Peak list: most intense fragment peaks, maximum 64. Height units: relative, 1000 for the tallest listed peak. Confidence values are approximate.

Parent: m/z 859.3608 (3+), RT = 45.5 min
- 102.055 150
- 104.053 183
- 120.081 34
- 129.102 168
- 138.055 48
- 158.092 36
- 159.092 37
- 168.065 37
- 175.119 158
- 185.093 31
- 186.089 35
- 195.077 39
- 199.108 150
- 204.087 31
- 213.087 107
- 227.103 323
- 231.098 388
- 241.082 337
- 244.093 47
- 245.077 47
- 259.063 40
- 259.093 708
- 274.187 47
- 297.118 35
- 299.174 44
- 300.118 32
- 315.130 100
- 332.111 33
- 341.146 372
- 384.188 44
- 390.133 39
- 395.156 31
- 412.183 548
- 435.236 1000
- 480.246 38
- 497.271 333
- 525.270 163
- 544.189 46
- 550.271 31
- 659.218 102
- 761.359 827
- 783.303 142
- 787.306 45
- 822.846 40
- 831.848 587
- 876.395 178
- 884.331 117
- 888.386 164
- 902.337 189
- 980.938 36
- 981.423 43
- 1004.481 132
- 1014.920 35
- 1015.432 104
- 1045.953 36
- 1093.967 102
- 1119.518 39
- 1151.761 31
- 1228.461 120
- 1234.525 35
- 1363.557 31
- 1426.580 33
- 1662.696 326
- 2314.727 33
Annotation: y1 +R at 175.119, y3 +PY at 435.236, y4 +D at 550.271, y6 +PN at 761.359, y7 +D at 876.395, y8 +K at 1004.481, y9 +D at 1119.518, y10 +D at 1234.525, y11 +E at 1363.557, y14 +PSD at 1662.696, y14++ at 831.848, y15++ +L at 888.386, y17++ +NA at 980.938, y19++ +PE at 1093.967, b2 +EE at 259.093, b3 +M at 390.133, y1-NH3 at 158.092, y14-H2O++ at 822.846, b2-H2O at 241.082, b7-H2O at 783.303, a1 at 102.055, a2 at 231.098, int(PS) at 185.093, int(NA) at 186.089, int(PE-CO) at 199.108, int(DP) at 213.087, int(PE) at 227.103, int(EN) at 244.093, int(DE) at 245.077, int(ENA-H2O) at 297.118, int(NAL) at 299.174, int(PSD) at 300.118, int(ENA) at 315.130, int(SDE) at 332.111, int(PEN) at 341.146, int(PENA) at 412.183, int(PENAL) at 525.270, int(PSDED) at 544.189, int(PSDEDD) at 659.218, imm. M at 104.053
Match: EEMPENALPSDEDDKDPNDPYR
Est. probability: 99%
Modifications: none
Formula: C106H158N28O45S
Theoretical neutral mass: 2575.0657 Da
Intensity explained: 82%
Backbone bonds with an ion: 14 of 21
From protein: AP-3 complex subunit delta-1 (AP3D1, O14617)
Residues: 779-800
Taxon: Homo sapiens
Neutral mass: 2575.061 Da
Order taken from the database: P4-E5, N6-A7, P9-D11, P17-N18, P20-Y21

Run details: The material is from Homo sapiens. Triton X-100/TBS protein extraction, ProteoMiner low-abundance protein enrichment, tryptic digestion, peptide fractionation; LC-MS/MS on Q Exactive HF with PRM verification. Sample conditions: material: kidney tissue; method: LC-MS/MS, Q Exactive HF. These are HCD spectra.